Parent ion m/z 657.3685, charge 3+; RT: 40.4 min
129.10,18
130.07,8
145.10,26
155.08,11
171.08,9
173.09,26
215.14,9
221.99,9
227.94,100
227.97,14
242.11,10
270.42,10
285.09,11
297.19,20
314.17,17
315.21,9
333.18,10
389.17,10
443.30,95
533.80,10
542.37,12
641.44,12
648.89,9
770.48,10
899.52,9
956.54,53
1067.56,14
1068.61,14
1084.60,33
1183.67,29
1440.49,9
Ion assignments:
ion	m/z
y4	443.30
y5	542.37
y6	641.44
y7	770.48
y8	899.52
y9	956.54
y10	1084.60
y11	1183.67
y12(2+)	648.89
b2	173.09
y1-H2O	129.10
y10-NH3	1067.56
y10-H2O(2+)	533.80
b2-H2O	155.08
b3-H2O	242.11
a2	145.10
int. PAK	297.19
int. AEL	314.17
int. STAE	389.17
Best hit: ATSTAELLVQGEEVVPAKK (prob. 99%)
Mods: none | Molecular formula: C86H148N22O30 | Calculated mass: 1969.0732 Da | Precursor error: +5.3 ppm | Explained intensity: 67% | Bonds covered: 10 of 18 | Observed mass: 1969.084 Da | Residues the ladder does not order: A1-T2, S3-L7, P16-K19

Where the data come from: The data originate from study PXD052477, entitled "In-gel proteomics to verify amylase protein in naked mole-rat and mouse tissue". Organisms in this study: Mus musculus and Heterocephalus glaber. The sample: extract: in-gel tryptic digest. Protease for the digest: trypsin. Mass spectrometer Orbitrap Exploris 480, fragmentation HCD.